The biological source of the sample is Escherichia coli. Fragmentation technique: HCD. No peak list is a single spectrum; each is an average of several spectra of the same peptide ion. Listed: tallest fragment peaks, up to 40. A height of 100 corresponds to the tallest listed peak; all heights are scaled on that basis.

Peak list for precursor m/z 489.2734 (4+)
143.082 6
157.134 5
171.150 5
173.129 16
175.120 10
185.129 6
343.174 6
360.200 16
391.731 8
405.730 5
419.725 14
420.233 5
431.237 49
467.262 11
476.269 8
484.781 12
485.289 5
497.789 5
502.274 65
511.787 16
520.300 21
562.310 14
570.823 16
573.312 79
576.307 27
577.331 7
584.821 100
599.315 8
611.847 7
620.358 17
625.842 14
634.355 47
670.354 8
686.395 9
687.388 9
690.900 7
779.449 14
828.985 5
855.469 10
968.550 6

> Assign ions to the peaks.
175.12 = y1; 360.20 = y3; 431.24 = y4; 502.27 = y5; 573.31 = y6; 686.40 = y7; 599.32 = b5; 670.35 = b6; 343.17 = y3-NH3; 634.36 = y12-NH3++; 419.73 = b7-H2O++; 476.27 = b8-H2O++; 511.79 = b9-H2O++; 625.84 = b11-H2O++; 143.08 = int(AA); 157.13 = int(LA-CO); 185.13 = int(LA); 420.23 = b7-H2O++ M+1

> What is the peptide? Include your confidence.
RAELEAK(cm)LAEVLAAANAR
How sure: 0.99
Other possibilities: none